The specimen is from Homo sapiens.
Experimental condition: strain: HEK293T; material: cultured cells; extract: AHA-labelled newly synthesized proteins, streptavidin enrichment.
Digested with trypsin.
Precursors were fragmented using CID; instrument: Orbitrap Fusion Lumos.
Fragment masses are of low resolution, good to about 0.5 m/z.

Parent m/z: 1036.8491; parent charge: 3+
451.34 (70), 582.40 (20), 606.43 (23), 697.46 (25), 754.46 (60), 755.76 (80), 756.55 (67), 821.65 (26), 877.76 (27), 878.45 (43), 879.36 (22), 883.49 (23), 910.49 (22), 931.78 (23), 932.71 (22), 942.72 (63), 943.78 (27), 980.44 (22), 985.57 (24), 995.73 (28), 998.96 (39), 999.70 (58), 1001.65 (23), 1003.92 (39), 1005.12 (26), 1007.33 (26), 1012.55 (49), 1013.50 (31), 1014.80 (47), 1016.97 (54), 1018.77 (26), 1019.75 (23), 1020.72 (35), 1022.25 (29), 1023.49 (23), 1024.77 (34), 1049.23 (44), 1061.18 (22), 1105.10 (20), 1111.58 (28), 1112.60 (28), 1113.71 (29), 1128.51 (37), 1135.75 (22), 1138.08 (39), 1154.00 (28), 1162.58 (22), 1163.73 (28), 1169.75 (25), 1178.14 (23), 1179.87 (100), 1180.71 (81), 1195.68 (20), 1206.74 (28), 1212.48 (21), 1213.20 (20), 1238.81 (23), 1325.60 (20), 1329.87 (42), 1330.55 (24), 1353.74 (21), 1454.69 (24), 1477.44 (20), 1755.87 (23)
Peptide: [TMTpro]-SVDPTQTEYQ[Deamidated]GMIEIVEEGDMK[TMTpro] (probable, 85%); or [TMTpro]-SVDPTQ[Deamidated]TEYQGMIEIVEEGDMK[TMTpro] (unlikely, 5%)
PTMs: a TMTpro tag on the N-terminus, deamidation on Q10 and a TMTpro tag on K22; Formula: C121[13C]14H216N26[15N]4O48S2; Theoretical neutral mass: 3107.5176 Da; Precursor error: +2.5 ppm; Source protein: Cold shock domain-containing protein E1 (CSDE1, O75534); Protein positions: 607-628; Stretches of unproven order: S1-D3, P4-E8, G11-I13
Matched peaks (first sequence):
- y1, 451.34
- y2, 582.40
- y3, 697.46
- y4, 754.46
- y5, 883.49
- y6, 1012.55
- y7, 1111.58
- y9, 1353.74
- b3, 606.43
- b8, 1162.58
- b9, 1325.60
- b10, 1454.69
- b13, 1755.87
- b13++, 878.45
- b14++, 942.72
- b15++, 999.70
- b16++, 1049.23
- b17++, 1113.71
- b18++, 1178.14
- b21++, 1329.87
- b19++ or y8-H2O, 1206.74
- y6 13C, 1013.50